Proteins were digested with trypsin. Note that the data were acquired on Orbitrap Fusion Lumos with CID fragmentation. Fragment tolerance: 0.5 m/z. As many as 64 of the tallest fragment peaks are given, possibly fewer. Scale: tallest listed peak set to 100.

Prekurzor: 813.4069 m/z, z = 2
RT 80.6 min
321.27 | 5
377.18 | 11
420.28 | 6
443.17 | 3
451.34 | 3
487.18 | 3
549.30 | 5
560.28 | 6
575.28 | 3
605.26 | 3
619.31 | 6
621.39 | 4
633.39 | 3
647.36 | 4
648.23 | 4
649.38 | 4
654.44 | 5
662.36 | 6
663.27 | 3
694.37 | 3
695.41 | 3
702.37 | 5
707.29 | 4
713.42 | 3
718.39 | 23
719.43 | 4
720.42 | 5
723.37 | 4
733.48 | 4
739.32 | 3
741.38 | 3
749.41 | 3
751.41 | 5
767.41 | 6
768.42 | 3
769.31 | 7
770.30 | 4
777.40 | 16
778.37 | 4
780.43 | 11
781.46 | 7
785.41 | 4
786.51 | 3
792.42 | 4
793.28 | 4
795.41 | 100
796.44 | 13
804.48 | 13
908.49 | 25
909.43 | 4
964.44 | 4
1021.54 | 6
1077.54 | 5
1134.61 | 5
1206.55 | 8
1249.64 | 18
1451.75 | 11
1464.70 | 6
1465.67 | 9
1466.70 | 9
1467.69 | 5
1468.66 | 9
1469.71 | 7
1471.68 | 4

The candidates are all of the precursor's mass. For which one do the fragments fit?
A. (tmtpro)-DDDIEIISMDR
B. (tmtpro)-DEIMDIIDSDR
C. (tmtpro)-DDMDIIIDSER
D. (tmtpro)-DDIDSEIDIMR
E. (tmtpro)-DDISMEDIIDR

B: (tmtpro)-DEIMDIIDSDR. In terms of matched b and y ions, the counts are 4 for A, 15 for B, 5 for C, 5 for D and 4 for E.

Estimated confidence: secure, 99%
Peak assignments: b5 (908.49); y6 (718.39); b8 (1249.64); precursor-H2O²⁺ (804.48); y3 (377.18); b10 (1451.75); y10 (1206.55); b3 (662.36); b1 (420.28); b6 (1021.54); b7 (1134.61); b2 (549.30); y9 (1077.54); b5 M+1 (909.43); y6 M+1 (719.43); b4 (793.28); y8 (964.44); b3 M+1 (663.27); y5 (605.26)